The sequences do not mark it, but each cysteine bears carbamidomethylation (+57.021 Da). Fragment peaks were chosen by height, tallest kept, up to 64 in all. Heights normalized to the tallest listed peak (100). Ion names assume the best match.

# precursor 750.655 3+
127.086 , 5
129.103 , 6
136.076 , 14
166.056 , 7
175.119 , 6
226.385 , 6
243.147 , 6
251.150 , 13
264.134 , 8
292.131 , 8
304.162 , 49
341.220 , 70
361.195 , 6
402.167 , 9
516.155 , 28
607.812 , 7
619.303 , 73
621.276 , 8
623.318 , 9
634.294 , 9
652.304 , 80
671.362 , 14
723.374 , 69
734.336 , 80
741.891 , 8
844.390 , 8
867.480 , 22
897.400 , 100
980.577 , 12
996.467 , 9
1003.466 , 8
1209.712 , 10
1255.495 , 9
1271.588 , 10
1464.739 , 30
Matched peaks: 136.076 = immonium Y; 175.119 = y1; 243.147 = b2; 304.162 = y2; 402.167 = y3-NH3; 619.303 = y5; 734.336 = y6; 897.400 = y7; 996.467 = y8
ID: NKYDVDEM[Oxidation]ENVYDTVDER (prob. 90%)
Formula: C93H140N24O39S
Calculated mass: 2248.9430 Da
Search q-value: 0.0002
Neutral mass: 2248.943 Da
Residues the ladder does not order: N1-K2, Y3-N10, T14-D16

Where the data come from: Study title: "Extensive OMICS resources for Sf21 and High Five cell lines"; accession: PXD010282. The study's record names Spodoptera frugiperda and Trichoplusia ni. Recorded for this sample: strain: High Five; material: cells; extract: tryptic peptides, high pH reversed-phase prefractionated; method: MaxQuant Andromeda peak list, HCD FTMS. enzyme=trypsin. The peak lists were processed by MaxQuant, which moves fragments of known charge to their 1+ m/z.